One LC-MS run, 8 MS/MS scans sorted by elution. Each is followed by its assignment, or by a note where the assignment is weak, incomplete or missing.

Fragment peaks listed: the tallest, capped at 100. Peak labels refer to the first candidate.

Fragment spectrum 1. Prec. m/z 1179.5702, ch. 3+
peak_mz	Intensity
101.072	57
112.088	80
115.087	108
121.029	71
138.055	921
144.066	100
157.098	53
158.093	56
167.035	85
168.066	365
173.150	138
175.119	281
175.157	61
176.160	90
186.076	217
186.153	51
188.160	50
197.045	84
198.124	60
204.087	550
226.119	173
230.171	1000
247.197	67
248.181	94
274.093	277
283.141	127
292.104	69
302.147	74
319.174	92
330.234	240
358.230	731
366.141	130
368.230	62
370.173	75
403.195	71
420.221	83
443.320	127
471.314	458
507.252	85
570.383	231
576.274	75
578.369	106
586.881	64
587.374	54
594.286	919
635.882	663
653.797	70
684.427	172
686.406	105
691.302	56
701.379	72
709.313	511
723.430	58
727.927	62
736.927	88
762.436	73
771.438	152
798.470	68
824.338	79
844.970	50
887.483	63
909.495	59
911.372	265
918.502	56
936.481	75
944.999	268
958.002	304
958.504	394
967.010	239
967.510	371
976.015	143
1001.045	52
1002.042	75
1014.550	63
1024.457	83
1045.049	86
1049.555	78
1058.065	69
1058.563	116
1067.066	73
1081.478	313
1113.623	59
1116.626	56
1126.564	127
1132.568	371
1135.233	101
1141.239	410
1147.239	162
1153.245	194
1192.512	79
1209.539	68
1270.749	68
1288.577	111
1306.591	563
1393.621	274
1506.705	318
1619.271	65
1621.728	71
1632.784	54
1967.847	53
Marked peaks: immonium Q = 101.072; immonium R-NH3 = 112.088; y(1)-NH3 = 158.093; y(1) = 175.119; PQ-CO internal = 198.124; PQ internal = 226.119; cleaved tag = 230.171; PQG internal = 283.141; y(3)-NH3 = 302.147; y(3) = 319.174; a(1) = 330.234; b(1) = 358.230; SPQG internal = 370.173; y(4)-NH3 = 403.195; y(4) = 420.221; a(2) = 443.320; b(2) = 471.314; y(5) = 507.252; b(3) = 570.383; y(6)-H2O = 576.274; b(6)^2 = 578.369; y(6) = 594.286; b(7)^2 = 635.882; y(13)^2 = 653.797; b(4) = 684.427; b(8)^2 = 686.406; y(7)-H2O = 691.302; NNK(tmt)D internal = 701.379; y(7) = 709.313; b(9)-H2O^2 = 727.927; b(9)^2 = 736.927; b(10)-H3PO4^2 = 771.438; b(5) = 798.470; y(8) = 824.338; b(11)-H3PO4^2 = 844.970; b(12)-H3PO4^2 = 909.495; y(9) = 911.372; b(13)-H3PO4^2 = 967.010; b(13)-H3PO4^2 iso1 = 967.510; y(10) = 1024.457; b(15)-H3PO4^2 = 1067.066; y(11) = 1081.478; y(12)-NH3 = 1192.512; y(12) = 1209.539; b(7) = 1270.749; y(13)-H2O = 1288.577; y(13) = 1306.591; y(14) = 1393.621; y(15) = 1506.705; y(16) = 1621.728
Rank 1: (tmt)-QLVNNK(tmt)DTTS(ph)FEDISPQGISDDSSTGSR
Est. probability: 55%
Other candidates: (tmt)-QLVNNK(tmt)DTT(ph)SFEDISPQGISDDSSTGSR 35%; (tmt)-QLVNNK(tmt)DT(ph)TSFEDISPQGISDDSSTGSR 5%
Too few site-determining ions to place the modification firmly.

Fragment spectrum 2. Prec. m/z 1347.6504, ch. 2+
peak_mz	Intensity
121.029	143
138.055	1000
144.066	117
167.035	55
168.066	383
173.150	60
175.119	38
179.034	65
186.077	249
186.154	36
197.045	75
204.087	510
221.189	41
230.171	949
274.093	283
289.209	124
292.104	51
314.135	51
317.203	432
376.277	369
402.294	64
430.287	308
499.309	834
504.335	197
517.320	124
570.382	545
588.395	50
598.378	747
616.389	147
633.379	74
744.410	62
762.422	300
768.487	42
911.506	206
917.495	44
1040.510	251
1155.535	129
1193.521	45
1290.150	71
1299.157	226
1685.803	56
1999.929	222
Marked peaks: cleaved tag = 230.171; a(1) = 289.209; b(1) = 317.203; y(1) = 376.277; a(2) = 402.294; b(2) = 430.287; b(3)-H2O = 499.309; y(2) = 504.335; b(3) = 517.320; a(4) = 588.395; b(4)-H2O = 598.378; b(4) = 616.389; y(3) = 633.379; y(4)-H2O = 744.410; y(4) = 762.422; b(7)-H3PO4 = 911.506; y(6) = 1040.510; y(7) = 1155.535; y(13) = 1685.803
Rank 1: (tmt)-SLSVPT(ph)DSGVTSVDYDEEQK(tmt)
Est. probability: 90%
Other candidates: (tmt)-SLSVPTDS(ph)GVTSVDYDEEQK(tmt) 5%
Too few site-determining ions to place the modification firmly.
Backbone bonds with an ion: 11 of 19 | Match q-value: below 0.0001

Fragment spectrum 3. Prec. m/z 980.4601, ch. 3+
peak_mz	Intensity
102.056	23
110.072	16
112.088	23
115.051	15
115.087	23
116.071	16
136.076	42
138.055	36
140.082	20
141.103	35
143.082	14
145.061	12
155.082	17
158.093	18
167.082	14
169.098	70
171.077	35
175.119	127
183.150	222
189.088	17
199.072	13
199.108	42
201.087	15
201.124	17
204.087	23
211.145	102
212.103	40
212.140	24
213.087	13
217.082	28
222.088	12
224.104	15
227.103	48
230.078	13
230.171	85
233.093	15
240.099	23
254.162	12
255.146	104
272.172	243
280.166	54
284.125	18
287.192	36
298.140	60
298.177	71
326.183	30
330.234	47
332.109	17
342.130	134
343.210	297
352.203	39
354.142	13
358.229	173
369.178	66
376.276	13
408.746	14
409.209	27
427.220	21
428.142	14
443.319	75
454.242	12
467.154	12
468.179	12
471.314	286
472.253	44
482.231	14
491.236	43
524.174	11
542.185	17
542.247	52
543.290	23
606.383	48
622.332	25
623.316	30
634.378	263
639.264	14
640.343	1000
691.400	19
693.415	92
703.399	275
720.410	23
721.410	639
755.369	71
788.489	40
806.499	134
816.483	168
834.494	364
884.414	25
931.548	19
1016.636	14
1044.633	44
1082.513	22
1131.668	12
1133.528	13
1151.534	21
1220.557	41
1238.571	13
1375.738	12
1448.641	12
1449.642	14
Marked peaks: immonium E = 102.056; immonium R-NH3 = 112.088; GG internal = 115.051; immonium Y = 136.076; PA-CO internal = 141.103; GS internal = 145.061; y(1)-NH3 = 158.093; PA internal = 169.098; y(1) = 175.119; IP-CO internal = 183.150; SE-CO internal = 189.088; SE-H2O internal = 199.072; TP internal = 199.108; AE internal = 201.087; SI internal = 201.124; IP internal = 211.145; DP internal = 213.087; SE internal = 217.082; PE internal = 227.103; DGG internal = 230.078; cleaved tag = 230.171; y(2)-H2O = 254.162; y(2)-NH3 = 255.146; y(2) = 272.172; SIP-H2O internal = 280.166; DPA internal = 284.125; b(1) = 287.192; PAE internal = 298.140; SIP internal = 298.177; y(3)-NH3 = 326.183; a(2) = 330.234; SED internal = 332.109; PED internal = 342.130; y(3) = 343.210; b(2) = 358.229; PAEA internal = 369.178; PISE internal = 427.220; a(3) = 443.319; y(4)-H2O = 454.242; b(3) = 471.314; y(4) = 472.253; y(9)-H2O^2 = 482.231; y(9)^2 = 491.236; PISED internal = 542.247; y(5) = 543.290; a(4) = 606.383; y(6)-H2O = 622.332; y(6)-NH3 = 623.316; b(4) = 634.378; PEDPAE internal = 639.264; y(6) = 640.343; a(5) = 693.415; b(5)-H2O = 703.399; b(5) = 721.410; y(7) = 755.369; a(6) = 806.499; b(6)-H2O = 816.483; b(6) = 834.494; y(8) = 884.414; b(7) = 931.548; a(8) = 1016.636; b(8) = 1044.633; y(10) = 1082.513; b(9) = 1131.668; y(11)-H3PO4 = 1151.534; y(12)-H3PO4 = 1238.571; b(11) = 1375.738
Rank 1: (tmt)-GAIYSIPISEDGGGGSS(ph)TPEDPAEAPR
Est. probability: 60%
Other candidates: (tmt)-GAIYSIPISEDGGGGS(ph)STPEDPAEAPR 25%; (tmt)-GAIYSIPISEDGGGGSST(ph)PEDPAEAPR 10%
Too few site-determining ions to place the modification firmly.

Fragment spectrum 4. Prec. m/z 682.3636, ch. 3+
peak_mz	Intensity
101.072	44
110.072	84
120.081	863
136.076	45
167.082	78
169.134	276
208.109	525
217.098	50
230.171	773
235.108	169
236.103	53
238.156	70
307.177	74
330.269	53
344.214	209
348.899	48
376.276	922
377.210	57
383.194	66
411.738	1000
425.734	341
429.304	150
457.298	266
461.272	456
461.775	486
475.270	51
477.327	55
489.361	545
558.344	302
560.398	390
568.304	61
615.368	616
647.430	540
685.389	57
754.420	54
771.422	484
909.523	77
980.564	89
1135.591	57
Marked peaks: immonium F = 120.081; FS-H2O internal = 217.098; cleaved tag = 230.171; FS internal = 235.108; b(1) = 344.214; y(1) = 376.276; PVAD internal = 383.194; a(2) = 429.304; b(2) = 457.298; y(2) = 489.361; b(3) = 558.344; y(3) = 560.398; b(4) = 615.368; y(4) = 647.430; b(6)-H3PO4 = 771.422; y(6) = 909.523; y(7) = 980.564
Rank 1: (tmt)-NITGSS(ph)PVADFSAIK(tmt)
Est. probability: 85%
Other candidates: (tmt)-NITGS(ph)SPVADFSAIK(tmt) 15%
Too few site-determining ions to place the modification firmly.
Backbone bonds with an ion: 10 of 14

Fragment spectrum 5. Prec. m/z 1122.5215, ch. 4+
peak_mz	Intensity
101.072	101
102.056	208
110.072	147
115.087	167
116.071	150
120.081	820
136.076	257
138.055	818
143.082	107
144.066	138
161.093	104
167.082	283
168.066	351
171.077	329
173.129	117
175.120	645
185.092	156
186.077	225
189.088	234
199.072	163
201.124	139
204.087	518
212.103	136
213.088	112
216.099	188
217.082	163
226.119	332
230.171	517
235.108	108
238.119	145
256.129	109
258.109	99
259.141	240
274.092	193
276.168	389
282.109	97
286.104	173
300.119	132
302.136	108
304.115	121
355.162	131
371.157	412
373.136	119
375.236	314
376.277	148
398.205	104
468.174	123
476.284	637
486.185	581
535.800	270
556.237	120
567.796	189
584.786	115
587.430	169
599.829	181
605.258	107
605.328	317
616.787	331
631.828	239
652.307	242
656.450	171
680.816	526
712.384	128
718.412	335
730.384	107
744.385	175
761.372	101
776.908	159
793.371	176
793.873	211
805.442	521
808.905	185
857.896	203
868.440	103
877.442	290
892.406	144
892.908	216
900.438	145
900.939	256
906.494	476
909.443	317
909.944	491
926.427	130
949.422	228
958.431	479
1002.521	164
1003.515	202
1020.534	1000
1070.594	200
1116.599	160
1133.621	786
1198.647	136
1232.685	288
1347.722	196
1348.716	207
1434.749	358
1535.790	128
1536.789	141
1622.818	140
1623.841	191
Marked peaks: immonium Q = 101.072; immonium E = 102.056; immonium F = 120.081; TS-CO internal = 161.093; PS-H2O internal = 167.082; TS-H2O internal = 171.077; SL-CO internal = 173.129; y(1) = 175.120; PS internal = 185.092; TS internal = 189.088; SE-H2O internal = 199.072; SL internal = 201.124; NP internal = 212.103; NT internal = 216.099; SE internal = 217.082; PQ internal = 226.119; cleaved tag = 230.171; PSA-H2O internal = 238.119; PSA internal = 256.129; QE internal = 258.109; y(2)-NH3 = 259.141; y(2) = 276.168; SES-H2O internal = 286.104; SDV internal = 302.136; SES internal = 304.115; PQE internal = 355.162; PSAD internal = 371.157; EDAG internal = 373.136; y(3) = 375.236; y(4) = 476.284; PSADD internal = 486.185; PQESN internal = 556.237; b(6)-H3PO4^2 = 567.796; b(1) = 587.430; y(5) = 605.328; b(6)^2 = 616.787; b(8)-H3PO4^2 = 631.828; b(7)^2 = 652.307; b(2)-H3PO4 = 656.450; b(8)^2 = 680.816; y(6) = 718.412; b(10)-H3PO4^2 = 744.385; b(10)^2 = 793.371; b(10)^2 iso1 = 793.873; y(7) = 805.442; b(11)-H3PO4^2 = 808.905; b(11)^2 = 857.896; b(12)-H2O^2 = 892.406; b(12)-H2O^2 iso1 = 892.908; y(8) = 906.494; b(13)-H3PO4^2 = 909.443; b(13)-H3PO4^2 iso1 = 909.944; b(13)-H2O^2 = 949.422; b(13)^2 = 958.431; y(9)-H2O = 1002.521; y(9)-NH3 = 1003.515; y(9) = 1020.534; y(10)-NH3 = 1116.599; y(10) = 1133.621; y(11) = 1232.685; y(12) = 1347.722; y(12) iso1 = 1348.716; y(13) = 1434.749; y(14) = 1535.790; y(14) iso1 = 1536.789; y(15) = 1622.818
Rank 1: (tmt)-K(tmt)S(ph)M(ox)SEDAGPQESNPSADDFTSESTSDVLNTSLETVTR
Est. probability: 55%
Other candidates: (tmt)-K(tmt)SM(ox)S(ph)EDAGPQESNPSADDFTSESTSDVLNTSLETVTR 45%
Too few site-determining ions to place the modification firmly.

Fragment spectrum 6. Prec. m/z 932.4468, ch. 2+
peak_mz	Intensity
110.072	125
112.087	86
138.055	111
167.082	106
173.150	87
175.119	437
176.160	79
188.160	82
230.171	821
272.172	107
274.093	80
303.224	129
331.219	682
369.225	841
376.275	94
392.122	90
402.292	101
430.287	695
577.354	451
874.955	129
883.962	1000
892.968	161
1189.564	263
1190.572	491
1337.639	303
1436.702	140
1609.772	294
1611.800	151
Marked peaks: immonium R-NH3 = 112.087; y(1) = 175.119; cleaved tag = 230.171; y(2) = 272.172; a(1) = 303.224; b(1) = 331.219; y(3) = 369.225; a(2) = 402.292; b(2) = 430.287; b(3) = 577.354; y(10)-H3PO4 = 1189.564
Rank 1: (tmt)-TVFPFSYQES(ph)PPR
Est. probability: 85%
Other candidates: (tmt)-TVFPFS(ph)YQESPPR 15%
Too few site-determining ions to place the modification firmly.
Backbone bonds with an ion: 6 of 12

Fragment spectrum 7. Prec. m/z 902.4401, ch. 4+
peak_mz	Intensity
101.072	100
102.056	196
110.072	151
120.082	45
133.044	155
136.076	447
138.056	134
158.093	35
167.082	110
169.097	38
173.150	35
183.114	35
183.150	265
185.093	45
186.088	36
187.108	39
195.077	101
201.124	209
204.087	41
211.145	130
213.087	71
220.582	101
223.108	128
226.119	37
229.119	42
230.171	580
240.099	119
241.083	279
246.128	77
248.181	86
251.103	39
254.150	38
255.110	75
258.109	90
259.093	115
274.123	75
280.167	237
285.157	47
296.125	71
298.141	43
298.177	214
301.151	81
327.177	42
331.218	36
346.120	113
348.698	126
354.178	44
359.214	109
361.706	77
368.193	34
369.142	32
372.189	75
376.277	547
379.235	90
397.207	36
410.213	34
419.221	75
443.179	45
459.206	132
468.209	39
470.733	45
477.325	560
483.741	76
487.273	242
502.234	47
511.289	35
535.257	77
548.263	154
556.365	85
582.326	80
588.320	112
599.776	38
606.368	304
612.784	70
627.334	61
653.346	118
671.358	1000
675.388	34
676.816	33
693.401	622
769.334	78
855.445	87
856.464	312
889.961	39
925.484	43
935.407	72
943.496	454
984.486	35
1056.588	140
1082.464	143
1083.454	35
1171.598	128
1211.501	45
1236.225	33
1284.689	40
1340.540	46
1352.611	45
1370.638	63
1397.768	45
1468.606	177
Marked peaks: immonium Q = 101.072; immonium E = 102.056; immonium C(cam) = 133.044; immonium Y = 136.076; NA-CO internal = 158.093; PS-H2O internal = 167.082; SV-H2O internal = 169.097; IS-H2O internal = 183.114; PI-CO internal = 183.150; PS internal = 185.093; NA internal = 186.088; SV internal = 187.108; IS internal = 201.124; PI internal = 211.145; SY-CO internal = 223.108; QP internal = 226.119; ID internal = 229.119; cleaved tag = 230.171; EQ-H2O internal = 240.099; EE-H2O internal = 241.083; C(cam)L-CO internal = 246.128; SY internal = 251.103; EQ internal = 258.109; EE internal = 259.093; C(cam)L internal = 274.123; PIS-H2O internal = 280.167; VNA internal = 285.157; PIS internal = 298.177; SVN internal = 301.151; a(1) = 331.218; NAC(cam) internal = 346.120; b(1) = 359.214; SVNA internal = 372.189; y(1) = 376.277; PSEE internal = 443.179; NAC(cam)L internal = 459.206; y(2) = 477.325; b(2) = 487.273; C(cam)LID internal = 502.234; PISVN internal = 511.289; PISVNA internal = 582.326; b(3) = 588.320; y(3) = 606.368; b(4)-H3PO4 = 671.358; y(4)-H2O = 675.388; y(4) = 693.401; b(4) = 769.334; b(6)-H3PO4 = 855.445; y(5) = 856.464; y(6)-H2O = 925.484; b(6)-H2O = 935.407; y(6) = 943.496; b(7)-H3PO4 = 984.486; y(7) = 1056.588; b(7) = 1082.464; y(8) = 1171.598; b(8) = 1211.501; y(9) = 1284.689; b(9) = 1340.540; b(10)-H3PO4 = 1370.638; y(10) = 1397.768; b(10) = 1468.606
Rank 1: (tmt)-EQTT(ph)PSEEEQPISVNAC(cam)LIDISYSETK(tmt)
Est. probability: 95%
Other candidates: none
Backbone bonds with an ion: 18 of 26 | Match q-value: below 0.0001

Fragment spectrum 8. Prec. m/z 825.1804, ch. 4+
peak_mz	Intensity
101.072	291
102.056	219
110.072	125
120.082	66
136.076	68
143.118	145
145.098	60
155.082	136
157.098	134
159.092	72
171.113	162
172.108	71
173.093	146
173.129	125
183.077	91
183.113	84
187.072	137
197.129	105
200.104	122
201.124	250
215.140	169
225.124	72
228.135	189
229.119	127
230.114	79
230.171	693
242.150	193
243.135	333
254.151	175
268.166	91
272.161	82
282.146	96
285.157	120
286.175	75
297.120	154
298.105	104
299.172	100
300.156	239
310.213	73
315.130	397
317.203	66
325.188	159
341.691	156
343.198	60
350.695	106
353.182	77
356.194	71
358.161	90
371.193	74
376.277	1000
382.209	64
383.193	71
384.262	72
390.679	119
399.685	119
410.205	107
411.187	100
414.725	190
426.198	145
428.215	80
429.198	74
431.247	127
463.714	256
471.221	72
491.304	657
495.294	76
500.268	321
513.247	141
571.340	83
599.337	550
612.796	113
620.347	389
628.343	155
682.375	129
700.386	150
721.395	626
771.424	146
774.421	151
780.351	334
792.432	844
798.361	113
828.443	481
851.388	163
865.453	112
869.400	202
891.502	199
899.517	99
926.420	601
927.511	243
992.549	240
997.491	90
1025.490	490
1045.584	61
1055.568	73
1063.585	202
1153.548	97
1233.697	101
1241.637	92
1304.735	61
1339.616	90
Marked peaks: immonium Q = 101.072; immonium E = 102.056; GL-CO internal = 143.118; TA-CO internal = 145.098; TA-H2O internal = 155.082; GV internal = 157.098; GL internal = 171.113; QA-CO internal = 172.108; TA internal = 173.093; VT-CO internal = 173.129; VT-H2O internal = 183.113; AD internal = 187.072; QA internal = 200.104; VT internal = 201.124; LE-CO internal = 215.140; LE-H2O internal = 225.124; VQ internal = 228.135; DL internal = 229.119; TAG internal = 230.114; cleaved tag = 230.171; GLA internal = 242.150; LE internal = 243.135; VTA-H2O internal = 254.151; LAT-H2O internal = 268.166; VTA internal = 272.161; GVQ internal = 285.157; LAT internal = 286.175; VQA internal = 299.172; ADL internal = 300.156; QAD internal = 315.130; b(1) = 317.203; GLAT internal = 343.198; AGVQ internal = 356.194; DLE internal = 358.161; EGLA internal = 371.193; y(1) = 376.277; QADL internal = 428.215; ADLE internal = 429.198; b(2) = 431.247; y(2) = 491.304; b(3)-H3PO4 = 500.268; b(4)-H3PO4 = 599.337; y(3) = 620.347; b(5)-H3PO4 = 700.386; y(4) = 721.395; b(6)-H3PO4 = 771.424; y(5)-H2O = 774.421; b(5)-H2O = 780.351; y(5) = 792.432; b(5) = 798.361; b(7)-H3PO4 = 828.443; b(6)-H2O = 851.388; b(6) = 869.400; y(6) = 891.502; b(7) = 926.420; b(8)-H3PO4 = 927.511; y(7) = 992.549; a(8) = 997.491; b(8) = 1025.490; y(8)-H2O = 1045.584; b(9)-H3PO4 = 1055.568; y(8) = 1063.585; b(9) = 1153.548; y(10) = 1233.697; b(11)-H3PO4 = 1241.637; y(11) = 1304.735; b(11) = 1339.616
Rank 1: (tmt)-SNS(ph)VTAGVQADLELEGLAGLATVATEDK(tmt)
Est. probability: 99%
Other candidates: none
Backbone bonds with an ion: 18 of 27 | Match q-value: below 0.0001

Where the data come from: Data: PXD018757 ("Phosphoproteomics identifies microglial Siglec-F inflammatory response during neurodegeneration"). The specimen is from Mus musculus. Recorded for this sample: method: TMT labelled, phosphopeptide enrichment, LC-MS/MS. The peptides result from digestion with trypsin. Frag. method: HCD.